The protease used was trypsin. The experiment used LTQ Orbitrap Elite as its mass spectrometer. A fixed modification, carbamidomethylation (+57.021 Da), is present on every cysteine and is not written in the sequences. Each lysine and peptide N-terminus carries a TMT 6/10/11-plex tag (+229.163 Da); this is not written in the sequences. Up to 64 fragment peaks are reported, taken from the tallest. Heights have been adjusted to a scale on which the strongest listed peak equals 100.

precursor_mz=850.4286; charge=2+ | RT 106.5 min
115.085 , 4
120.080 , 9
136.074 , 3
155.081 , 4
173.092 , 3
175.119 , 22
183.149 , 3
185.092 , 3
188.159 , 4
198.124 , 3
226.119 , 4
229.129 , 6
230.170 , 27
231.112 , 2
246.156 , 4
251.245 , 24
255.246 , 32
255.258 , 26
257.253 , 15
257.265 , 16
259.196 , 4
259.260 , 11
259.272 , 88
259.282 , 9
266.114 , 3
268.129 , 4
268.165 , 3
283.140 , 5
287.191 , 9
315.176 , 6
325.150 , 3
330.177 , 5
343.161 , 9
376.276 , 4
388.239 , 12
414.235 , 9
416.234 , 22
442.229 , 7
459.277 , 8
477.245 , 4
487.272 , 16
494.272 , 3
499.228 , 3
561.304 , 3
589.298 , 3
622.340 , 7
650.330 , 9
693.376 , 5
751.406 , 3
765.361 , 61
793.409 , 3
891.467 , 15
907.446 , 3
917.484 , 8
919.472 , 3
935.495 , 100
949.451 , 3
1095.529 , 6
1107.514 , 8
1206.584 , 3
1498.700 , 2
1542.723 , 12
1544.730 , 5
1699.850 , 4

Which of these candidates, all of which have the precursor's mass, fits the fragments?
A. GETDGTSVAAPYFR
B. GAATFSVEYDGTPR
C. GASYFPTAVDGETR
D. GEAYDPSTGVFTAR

Best fit: D

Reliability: almost certain
Interpreted peaks:
120.080 → imm(F)
136.074 → imm(Y)
155.081 → internal TA-H2O
173.092 → internal TA
175.119 → y1
185.092 → internal PS
229.129 → y2-NH3
230.170 → tag ion
246.156 → y2
259.196 → a1
287.191 → b1
330.177 → y3-NH3
343.161 → internal PSTG
388.239 → a2
416.234 → b2
442.229 → internal PSTGV
459.277 → a3
477.245 → y4-NH3
487.272 → b3
494.272 → y4
589.298 → internal PSTGVF
622.340 → a4
650.330 → b4
751.406 → y7
765.361 → b5
917.484 → y9-H2O
935.495 → y9
949.451 → b7
1107.514 → b9
1206.584 → b10
1699.850 → p